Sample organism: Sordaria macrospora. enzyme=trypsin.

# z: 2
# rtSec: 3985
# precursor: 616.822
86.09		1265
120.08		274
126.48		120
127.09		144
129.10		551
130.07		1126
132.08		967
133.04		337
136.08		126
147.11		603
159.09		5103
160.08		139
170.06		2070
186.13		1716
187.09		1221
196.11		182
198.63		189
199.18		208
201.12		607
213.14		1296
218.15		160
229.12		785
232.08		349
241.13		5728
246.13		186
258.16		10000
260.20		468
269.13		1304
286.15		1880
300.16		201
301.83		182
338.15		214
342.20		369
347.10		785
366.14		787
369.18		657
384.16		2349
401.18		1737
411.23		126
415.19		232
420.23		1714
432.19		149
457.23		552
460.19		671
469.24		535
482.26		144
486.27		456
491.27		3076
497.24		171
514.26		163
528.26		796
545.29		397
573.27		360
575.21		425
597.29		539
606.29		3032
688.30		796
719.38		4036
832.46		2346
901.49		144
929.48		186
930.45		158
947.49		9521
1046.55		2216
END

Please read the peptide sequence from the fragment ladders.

The precursor m/z of 616.822 at charge 2+ translates to a neutral mass of 1231.629 Da.

y ions in order from the C-terminus, measured from water plus a proton (19.018):
y1 147.11: +128.09 = K
y2 260.20: +113.09 = L/I
y3 420.23: +160.03 = C(+57.02)
y4 491.27: +71.04 = A
y5 606.29: +115.02 = D
y6 719.38: +113.09 = L/I
y7 832.46: +113.08 = L/I
y8 947.49: +115.03 = D
y9 1046.55: +99.06 = V
Final y -> MH+: 186.09 = W

b ions: N-terminus first, starting mass one proton (1.007):
b2 286.15: +285.14 = perhaps E + R, or V + W (order unknown)
b3 401.18: +115.03 = D

Calculated mass 1231.627 Da; matched peptide WVDIIDAC[Carbamidomethyl]IK. The masses do not tell L from I, so that choice is not read from the ladders.

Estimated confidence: 99%
What each peak is:
y1-H2O+: 129.10
imm. C(cam): 133.04
y1+: 147.11
imm. W: 159.09
internal DI-CO: 201.12
internal DI: 229.12
internal AC[Carbamidomethyl]: 232.08
a2+: 258.16
y2+: 260.20
b2+: 286.15
internal IDA: 300.16
internal DII: 342.20
internal DAC[Carbamidomethyl]: 347.10
b3+: 401.18
y3+: 420.23
internal DIID: 457.23
internal IDAC[Carbamidomethyl]: 460.19
y4+: 491.27
y5+: 606.29
y6+: 719.38
y7+: 832.46
y8-H2O+: 929.48
y8-NH3+: 930.45
y8+: 947.49
y9+: 1046.55